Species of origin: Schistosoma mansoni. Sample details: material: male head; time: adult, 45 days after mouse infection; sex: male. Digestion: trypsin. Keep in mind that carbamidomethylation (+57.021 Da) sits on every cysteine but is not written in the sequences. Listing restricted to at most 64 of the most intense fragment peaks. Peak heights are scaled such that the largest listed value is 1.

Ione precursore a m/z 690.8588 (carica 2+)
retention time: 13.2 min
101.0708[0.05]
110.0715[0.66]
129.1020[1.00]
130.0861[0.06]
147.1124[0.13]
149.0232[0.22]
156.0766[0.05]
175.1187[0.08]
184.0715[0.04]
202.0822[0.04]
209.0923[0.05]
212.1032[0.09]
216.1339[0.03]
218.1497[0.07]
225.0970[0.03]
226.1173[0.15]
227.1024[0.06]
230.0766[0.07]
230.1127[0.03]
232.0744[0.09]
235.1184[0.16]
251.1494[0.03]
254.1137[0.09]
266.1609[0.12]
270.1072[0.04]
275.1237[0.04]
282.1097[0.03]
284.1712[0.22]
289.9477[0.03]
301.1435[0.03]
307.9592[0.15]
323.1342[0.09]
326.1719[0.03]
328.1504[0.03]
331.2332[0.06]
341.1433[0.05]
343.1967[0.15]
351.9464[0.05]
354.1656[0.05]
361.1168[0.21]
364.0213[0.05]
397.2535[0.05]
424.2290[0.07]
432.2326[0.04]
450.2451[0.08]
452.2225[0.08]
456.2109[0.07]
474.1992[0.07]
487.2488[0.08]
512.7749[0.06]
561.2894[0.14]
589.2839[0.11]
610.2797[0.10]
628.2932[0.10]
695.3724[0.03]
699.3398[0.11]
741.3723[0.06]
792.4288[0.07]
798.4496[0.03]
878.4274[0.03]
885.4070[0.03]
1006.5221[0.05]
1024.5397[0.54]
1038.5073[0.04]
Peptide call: VSQHHPHSKPNL
Chance of being right: 90%
Mods: none
Chemical formula: C60H93N21O17
Calculated mass: 1379.7058 Da
Intensity explained: 19%
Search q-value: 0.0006
Protein's organism: Schistosoma mansoni
Residues whose order the peaks leave open: V1-H4, H7-K9, P10-L12
Ion assignments: 101.0708 -> imm. Q, 110.0715 -> imm. H, 326.1719 -> y3-NH3, 343.1967 -> y3, 424.2290 -> a4, 452.2225 -> b4, 589.2839 -> b5, 695.3724 -> y6, 792.4288 -> y7, 1038.5073 -> b9